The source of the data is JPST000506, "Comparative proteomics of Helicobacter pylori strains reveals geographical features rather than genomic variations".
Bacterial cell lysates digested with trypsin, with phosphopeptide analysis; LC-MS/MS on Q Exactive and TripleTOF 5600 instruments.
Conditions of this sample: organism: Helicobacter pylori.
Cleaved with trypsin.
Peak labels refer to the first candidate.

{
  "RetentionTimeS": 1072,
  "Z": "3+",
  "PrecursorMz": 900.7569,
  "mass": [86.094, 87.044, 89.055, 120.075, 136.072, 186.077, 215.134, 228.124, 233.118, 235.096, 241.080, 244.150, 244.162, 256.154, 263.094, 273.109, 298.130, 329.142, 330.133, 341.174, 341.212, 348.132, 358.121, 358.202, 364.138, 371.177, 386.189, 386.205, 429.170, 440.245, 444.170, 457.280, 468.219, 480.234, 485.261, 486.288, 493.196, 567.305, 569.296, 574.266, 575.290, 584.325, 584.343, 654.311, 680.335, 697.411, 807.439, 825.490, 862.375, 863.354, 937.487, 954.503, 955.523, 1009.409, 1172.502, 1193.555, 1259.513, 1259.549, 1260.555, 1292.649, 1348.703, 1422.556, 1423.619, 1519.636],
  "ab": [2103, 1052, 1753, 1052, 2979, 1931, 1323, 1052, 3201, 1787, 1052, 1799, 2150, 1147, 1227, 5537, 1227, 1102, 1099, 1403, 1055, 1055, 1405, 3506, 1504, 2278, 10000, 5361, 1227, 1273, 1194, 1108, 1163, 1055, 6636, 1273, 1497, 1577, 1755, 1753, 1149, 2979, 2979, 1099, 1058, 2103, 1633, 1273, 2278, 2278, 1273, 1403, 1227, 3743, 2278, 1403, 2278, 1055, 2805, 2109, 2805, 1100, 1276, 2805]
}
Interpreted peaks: [(244.162, "y2"), (358.202, "y3"), (862.375, "y7"), (1172.502, "y9"), (1259.549, "y10"), (1519.636, "y12"), (386.205, "b3"), (584.343, "b5"), (697.411, "b6"), (825.490, "b7"), (567.305, "b5-NH3"), (937.487, "b8-NH3"), (86.094, "immonium L/I")]
Ranking:
1. (cam)-TNLVVLQELNPYSYFC(cam)QSENPK (confidence 40%)